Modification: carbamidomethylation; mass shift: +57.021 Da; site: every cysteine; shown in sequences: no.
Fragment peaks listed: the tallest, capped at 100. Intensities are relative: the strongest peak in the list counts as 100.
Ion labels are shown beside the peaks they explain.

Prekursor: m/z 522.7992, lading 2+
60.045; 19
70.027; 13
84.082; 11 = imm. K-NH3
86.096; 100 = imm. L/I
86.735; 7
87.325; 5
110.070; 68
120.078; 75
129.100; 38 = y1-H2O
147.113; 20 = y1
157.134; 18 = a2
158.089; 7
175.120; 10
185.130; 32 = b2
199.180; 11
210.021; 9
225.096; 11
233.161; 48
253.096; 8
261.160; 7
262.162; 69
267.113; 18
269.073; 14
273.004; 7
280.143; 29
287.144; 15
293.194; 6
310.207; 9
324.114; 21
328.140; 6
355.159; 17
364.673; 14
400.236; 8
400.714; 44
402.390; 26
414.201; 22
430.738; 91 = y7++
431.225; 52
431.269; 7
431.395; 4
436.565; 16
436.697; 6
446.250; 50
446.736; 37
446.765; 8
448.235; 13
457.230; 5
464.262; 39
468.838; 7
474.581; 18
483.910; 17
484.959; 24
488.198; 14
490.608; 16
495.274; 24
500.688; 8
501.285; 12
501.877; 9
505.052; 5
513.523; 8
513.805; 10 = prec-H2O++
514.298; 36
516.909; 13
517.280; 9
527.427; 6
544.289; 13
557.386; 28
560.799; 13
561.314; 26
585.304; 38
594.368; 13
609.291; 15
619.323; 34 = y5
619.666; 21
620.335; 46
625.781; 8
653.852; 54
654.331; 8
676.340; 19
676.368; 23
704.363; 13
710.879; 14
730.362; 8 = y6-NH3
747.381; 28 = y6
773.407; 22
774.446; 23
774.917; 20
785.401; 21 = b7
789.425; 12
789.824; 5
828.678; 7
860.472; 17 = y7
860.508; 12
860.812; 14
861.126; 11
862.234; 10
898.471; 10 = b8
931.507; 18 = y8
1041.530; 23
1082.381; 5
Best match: LAIQETELK - near certain, 98%
Elemental formula: C46H81N11O16
Theoretical neutral mass: 1043.5863 Da
Mass error: -2.3 ppm
Explained intensity: 22%
Bond coverage: 6 of 8
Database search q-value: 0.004
Organism: Equus caballus

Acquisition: The sample was taken from Equus caballus. Conditions of this sample: material: spermatozoa; method: reversed-phase UHPLC, positive ESI, Q-TOF, auto MS/MS, label-free. Peptides were produced with trypsin as the protease. Fragment ions were generated by CID.